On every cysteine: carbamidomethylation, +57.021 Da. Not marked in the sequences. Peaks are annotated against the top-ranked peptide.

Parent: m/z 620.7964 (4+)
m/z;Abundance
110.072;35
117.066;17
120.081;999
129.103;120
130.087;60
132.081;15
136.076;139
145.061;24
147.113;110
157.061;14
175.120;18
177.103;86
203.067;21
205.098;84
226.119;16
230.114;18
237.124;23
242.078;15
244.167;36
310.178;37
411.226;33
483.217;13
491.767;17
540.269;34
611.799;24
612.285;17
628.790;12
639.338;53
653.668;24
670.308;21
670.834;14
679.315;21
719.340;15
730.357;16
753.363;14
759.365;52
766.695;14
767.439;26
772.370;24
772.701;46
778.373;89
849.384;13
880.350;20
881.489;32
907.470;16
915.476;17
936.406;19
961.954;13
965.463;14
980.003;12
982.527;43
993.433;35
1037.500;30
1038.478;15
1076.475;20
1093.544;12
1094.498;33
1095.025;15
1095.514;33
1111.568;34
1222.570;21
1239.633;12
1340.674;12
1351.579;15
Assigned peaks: 147.113 -> y1 | 310.178 -> y2 | 411.226 -> y3 | 540.269 -> y4 | 639.338 -> y5 | 767.439 -> y6 | 982.527 -> y8 | 491.767 -> y8++ | 1111.568 -> y9 | 1239.633 -> y10 | 1340.674 -> y11 | 670.834 -> y11++ | 915.476 -> y15++ | 980.003 -> y16++ | 653.668 -> y16+++ | 1095.025 -> y18++ | 730.357 -> y18+++ | 759.365 -> y19+++ | 778.373 -> y20+++ | 205.098 -> b2 | 129.103 -> y1-H2O | 130.087 -> y1-NH3 | 611.799 -> y10-NH3++ | 961.954 -> b17-H2O++ | 177.103 -> a2 | 117.066 -> internal GS-CO | 145.061 -> internal GS | 203.067 -> internal SD | 230.114 -> internal TQ | 120.081 -> imm. F | 136.076 -> imm. Y
Possible peptides: {"FGSDDEGRYLTQETNKVETYK": 0.99}
PTMs: none
Calculated monoisotopic mass: 2479.1503 Da
Precursor error: +2.5 ppm
Matched intensity: 76%
Protein match: Parathyroid hormone-related protein (PTHLH, P12272)
Protein positions: 95-115
Protein's organism: Homo sapiens
Neutral mass: 2479.156 Da
Residues whose order the peaks leave open: G7-L10, T14-N15

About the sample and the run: This one is from Homo sapiens. Recorded for this sample: material: integrin adhesion complexes from keratinocytes; time: 72 h culture; extract: DTBP-crosslinked integrin adhesion complex isolation, in-gel trypsin digestion. The protein sample was treated with trypsin for digestion. Mass spectrometer used: Q Exactive HF.